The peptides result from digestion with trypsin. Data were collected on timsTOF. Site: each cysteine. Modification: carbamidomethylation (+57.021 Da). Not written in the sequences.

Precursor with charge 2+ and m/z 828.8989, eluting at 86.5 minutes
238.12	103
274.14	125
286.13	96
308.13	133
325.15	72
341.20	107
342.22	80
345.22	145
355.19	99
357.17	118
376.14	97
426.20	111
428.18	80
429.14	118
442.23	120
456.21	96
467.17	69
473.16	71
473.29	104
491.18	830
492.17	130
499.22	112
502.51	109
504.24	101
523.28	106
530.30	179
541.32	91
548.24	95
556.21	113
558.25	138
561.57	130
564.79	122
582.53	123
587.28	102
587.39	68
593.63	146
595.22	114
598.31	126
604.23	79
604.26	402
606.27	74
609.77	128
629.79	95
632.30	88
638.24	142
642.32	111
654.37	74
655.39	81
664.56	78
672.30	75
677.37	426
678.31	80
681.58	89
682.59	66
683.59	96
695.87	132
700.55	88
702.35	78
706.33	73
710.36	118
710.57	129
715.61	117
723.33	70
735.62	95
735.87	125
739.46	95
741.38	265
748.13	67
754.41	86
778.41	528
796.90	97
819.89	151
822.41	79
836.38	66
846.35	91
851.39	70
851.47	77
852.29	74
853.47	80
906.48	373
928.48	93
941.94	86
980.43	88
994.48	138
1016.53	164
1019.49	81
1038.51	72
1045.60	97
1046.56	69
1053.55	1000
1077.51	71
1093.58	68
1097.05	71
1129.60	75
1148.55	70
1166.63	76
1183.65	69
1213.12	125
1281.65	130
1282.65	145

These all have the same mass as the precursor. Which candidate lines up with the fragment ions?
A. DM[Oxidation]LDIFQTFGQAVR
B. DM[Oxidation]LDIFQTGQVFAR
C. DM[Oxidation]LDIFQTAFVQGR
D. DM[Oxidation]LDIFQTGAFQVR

A fits best. How many b and y ions match? 11 for A, 9 for B, 9 for C and 9 for D.

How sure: 0.99
Annotated peaks: y3 (345.22), b4-18 (473.16), b4 (491.18), y5 (530.30), b5 (604.26), y6 (677.37), y7 (778.41), prec-64^2 (796.90), prec-18^2 (819.89), y8 (906.48), b8 (980.43), y9 (1053.55), y10 (1166.63), y11 (1281.65), y11 iso1 (1282.65)